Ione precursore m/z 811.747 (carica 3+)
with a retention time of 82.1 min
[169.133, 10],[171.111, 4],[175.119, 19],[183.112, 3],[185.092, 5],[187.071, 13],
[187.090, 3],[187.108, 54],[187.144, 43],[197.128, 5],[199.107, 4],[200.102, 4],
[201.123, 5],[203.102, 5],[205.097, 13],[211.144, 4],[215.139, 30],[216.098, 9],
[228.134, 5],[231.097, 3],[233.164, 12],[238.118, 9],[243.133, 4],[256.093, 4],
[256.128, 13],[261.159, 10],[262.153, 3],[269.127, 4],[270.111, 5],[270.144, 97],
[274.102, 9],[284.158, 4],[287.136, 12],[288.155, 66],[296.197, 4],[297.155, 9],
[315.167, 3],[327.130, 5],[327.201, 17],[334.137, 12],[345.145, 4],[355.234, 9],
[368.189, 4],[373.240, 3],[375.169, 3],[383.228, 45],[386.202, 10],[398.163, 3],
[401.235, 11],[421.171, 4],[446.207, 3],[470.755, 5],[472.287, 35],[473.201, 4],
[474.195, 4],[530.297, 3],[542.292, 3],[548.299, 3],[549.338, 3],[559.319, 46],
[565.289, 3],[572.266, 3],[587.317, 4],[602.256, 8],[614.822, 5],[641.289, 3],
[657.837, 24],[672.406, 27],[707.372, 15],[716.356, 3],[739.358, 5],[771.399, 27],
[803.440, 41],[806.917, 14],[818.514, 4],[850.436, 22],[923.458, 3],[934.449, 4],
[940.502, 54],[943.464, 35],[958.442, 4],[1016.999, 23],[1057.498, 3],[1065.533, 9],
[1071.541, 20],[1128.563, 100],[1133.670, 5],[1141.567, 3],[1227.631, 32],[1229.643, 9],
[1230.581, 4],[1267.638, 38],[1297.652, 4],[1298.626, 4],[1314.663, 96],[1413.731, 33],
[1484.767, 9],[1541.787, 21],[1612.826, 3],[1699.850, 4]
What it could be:
1. SVTLFGESAGAVSVGMHMLSPLSR: high
PTMs: none | Elemental formula: C105H173N29O33S2 | Theoretical neutral mass: 2432.2192 Da | Cleavages seen: 20 of 23 | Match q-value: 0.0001 | Protein match: Carboxylic ester hydrolase (DPMN_140270, A0A9D4G7A5)
Identified fragments: 171.111: AV internal | 175.119: y1+ | 183.112: VT-H2O internal | 185.092: SP internal | 187.071: GE internal | 187.108: b2+ | 187.144: TL-CO internal | 197.128: TL-H2O internal | 200.102: AGA internal | 201.123: VT internal | 205.097: FG internal | 211.144: PL internal | 215.139: TL internal | 216.098: SAG internal | 228.134: y4-NH3++ | 233.164: LF-CO internal | 256.093: GES-H2O internal | 261.159: LF internal | 262.153: y2+ | 270.144: b3-H2O+ | 274.102: GES internal | 287.136: SAGA internal | 288.155: b3+ | 315.167: GAVS internal | 334.137: FGE internal | 375.169: SVGM internal | 383.228: b4-H2O+ | 401.235: b4+ | 421.171: FGES internal | 470.755: y8++ | 472.287: y4+ | 530.297: b5-H2O+ | 542.292: y5-NH3+ | 559.319: y5+ | 587.317: b6-H2O+ | 657.837: y12++ | 672.406: y6+ | 707.372: y13++ | 716.356: b7-H2O+ | 771.399: y15++ | 803.440: y7+ | 806.917: y16++ | 850.436: y17++ | 940.502: y8+ | 943.464: y19++ | 1016.999: y20++ | 1071.541: y9+ | 1128.563: y10+ | 1227.631: y11+ | 1314.663: y12+ | 1413.731: y13+ | 1484.767: y14+ | 1541.787: y15+ | 1612.826: y16+ | 1699.850: y17+

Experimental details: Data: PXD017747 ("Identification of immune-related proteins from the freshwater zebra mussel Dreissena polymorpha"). Source species: Dreissena polymorpha. Proteolysis was carried out with trypsin. These spectra were measured on Q Exactive HF.